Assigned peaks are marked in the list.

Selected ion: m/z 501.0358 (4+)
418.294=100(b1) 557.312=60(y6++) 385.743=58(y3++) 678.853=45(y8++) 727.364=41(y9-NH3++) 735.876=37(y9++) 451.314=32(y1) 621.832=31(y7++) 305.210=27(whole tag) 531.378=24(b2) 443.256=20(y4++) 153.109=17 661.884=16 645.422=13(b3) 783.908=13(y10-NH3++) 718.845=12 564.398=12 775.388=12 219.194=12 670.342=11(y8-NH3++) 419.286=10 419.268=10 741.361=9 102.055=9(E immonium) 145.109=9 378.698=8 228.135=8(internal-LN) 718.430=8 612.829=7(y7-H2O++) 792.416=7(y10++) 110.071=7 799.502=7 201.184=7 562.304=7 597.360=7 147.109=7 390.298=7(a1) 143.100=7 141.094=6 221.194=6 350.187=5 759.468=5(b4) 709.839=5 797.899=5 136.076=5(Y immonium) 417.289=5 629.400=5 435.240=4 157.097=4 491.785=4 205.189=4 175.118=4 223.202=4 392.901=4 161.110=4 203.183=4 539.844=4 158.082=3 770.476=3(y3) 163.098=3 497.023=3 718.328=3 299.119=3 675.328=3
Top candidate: [+304.2054]-ILNNEDIDYRK[+304.2054]
Assignment confidence: 99%
Mods: an iTRAQ 8-plex tag on the N-terminus and an iTRAQ 8-plex tag on K11
Elemental formula: C74[13C]14H145N23[15N]2O27
Bond coverage: 8 of 10
Species: Phaeodactylum tricornutum
Measured neutral mass: 2000.114 Da
Residues the ladder does not order: D6-I7, Y9-R10

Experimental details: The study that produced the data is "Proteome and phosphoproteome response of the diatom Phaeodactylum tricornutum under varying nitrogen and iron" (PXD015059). Sample organism: Phaeodactylum tricornutum. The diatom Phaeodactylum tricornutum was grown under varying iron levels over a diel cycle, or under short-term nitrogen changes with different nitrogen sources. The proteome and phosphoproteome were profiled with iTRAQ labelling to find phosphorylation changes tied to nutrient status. Experimental condition: material: cells. The protein sample was treated with trypsin for digestion. The peptides were measured on LTQ Orbitrap Velos.